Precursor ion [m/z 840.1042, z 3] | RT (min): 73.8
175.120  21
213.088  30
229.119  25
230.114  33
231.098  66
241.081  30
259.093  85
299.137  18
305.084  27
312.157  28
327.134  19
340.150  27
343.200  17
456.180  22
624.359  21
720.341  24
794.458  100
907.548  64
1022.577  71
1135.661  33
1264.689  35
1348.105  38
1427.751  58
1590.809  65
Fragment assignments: 794.458 y7; 259.093 b2; 1022.577 y9; 231.098 a2; 1590.809 y13; 907.548 y8; 1427.751 y12; 1264.689 y11; 230.114 int. TQ; 1135.661 y10; 241.081 b2-H2O; 340.150 b3-H2O; 229.119 int. EV; 456.180 int. YYE; 624.359 y5; 175.120 y1; 327.134 int. YY; 299.137 int. YY-CO; 343.200 int. TQL
Possible peptides: {"EEVETQLVYYELDLGLNHVVR": 0.99}
Modified residues: none | Calculated mass: 2517.2751 Da | Precursor mass error: +6.2 ppm | Explained intensity: 85% | Bond coverage: 10 of 20 | Neutral mass: 2517.291 Da | Order taken from the database: V3-V8, G15-L16, N17-V20

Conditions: Taxon: Sordaria macrospora. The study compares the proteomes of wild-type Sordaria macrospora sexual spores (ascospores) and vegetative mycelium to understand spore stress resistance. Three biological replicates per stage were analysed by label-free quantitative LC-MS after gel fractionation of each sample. Experimental condition: genotype: wild type; medium: SWG medium. Proteins were cut into peptides with trypsin. MS instrument: Q Exactive HF | fragmentation: HCD.